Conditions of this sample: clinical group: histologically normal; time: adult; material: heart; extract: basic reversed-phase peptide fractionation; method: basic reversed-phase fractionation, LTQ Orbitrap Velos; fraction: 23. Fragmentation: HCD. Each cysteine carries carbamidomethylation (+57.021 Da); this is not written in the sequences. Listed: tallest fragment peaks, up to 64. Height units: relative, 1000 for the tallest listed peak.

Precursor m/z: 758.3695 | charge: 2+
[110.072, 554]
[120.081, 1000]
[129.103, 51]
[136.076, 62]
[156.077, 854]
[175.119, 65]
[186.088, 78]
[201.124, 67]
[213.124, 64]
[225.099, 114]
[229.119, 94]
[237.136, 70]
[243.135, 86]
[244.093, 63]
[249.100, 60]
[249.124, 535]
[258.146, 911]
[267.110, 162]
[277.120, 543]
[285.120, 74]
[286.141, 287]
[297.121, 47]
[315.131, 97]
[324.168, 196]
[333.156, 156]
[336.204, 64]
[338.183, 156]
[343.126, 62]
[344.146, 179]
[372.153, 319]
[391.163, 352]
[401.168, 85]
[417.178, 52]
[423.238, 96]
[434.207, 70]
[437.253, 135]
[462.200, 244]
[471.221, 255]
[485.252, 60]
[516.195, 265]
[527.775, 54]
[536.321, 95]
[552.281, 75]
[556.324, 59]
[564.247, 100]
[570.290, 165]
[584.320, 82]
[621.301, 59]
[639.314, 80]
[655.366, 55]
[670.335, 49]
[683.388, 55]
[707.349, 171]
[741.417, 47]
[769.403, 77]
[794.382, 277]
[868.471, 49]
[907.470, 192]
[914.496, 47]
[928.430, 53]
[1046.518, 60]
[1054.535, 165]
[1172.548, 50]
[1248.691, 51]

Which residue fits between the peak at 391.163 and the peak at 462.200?
That is a gap of 71.037, so it matches alanine (A) (residue mass 71.037).

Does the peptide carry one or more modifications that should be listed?
Yes, the peptide has deamidation on Q12.

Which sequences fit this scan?
FENAFLSHVVSQ[Deamidated]H (very high, 99%)

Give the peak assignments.
H immonium at 110.072, F immonium at 120.081, y_1+ at 156.077, internal-NA at 186.088, internal-LS at 201.124, internal-SH at 225.099, internal-HV at 237.136, internal-EN at 244.093, a_2+ at 249.124, y_2-H2O+ at 267.110, b_2+ at 277.120, y_2+ at 285.120, internal-ENA-H2O at 297.121, internal-ENA at 315.131, internal-SHV at 324.168, internal-NAF at 333.156, internal-HVV at 336.204, internal-LSH at 338.183, y_3+ at 372.153, b_3+ at 391.163, internal-SHVV at 423.238, a_4+ at 434.207, internal-LSHV at 437.253, b_4+ at 462.200, y_4+ at 471.221, internal-FLSH at 485.252, y_9++ at 527.775, y_5-H2O+ at 552.281, y_5+ at 570.290, y_6+ at 707.349, y_7+ at 794.382, y_8+ at 907.470, b_8-H2O+ at 928.430, y_9+ at 1054.535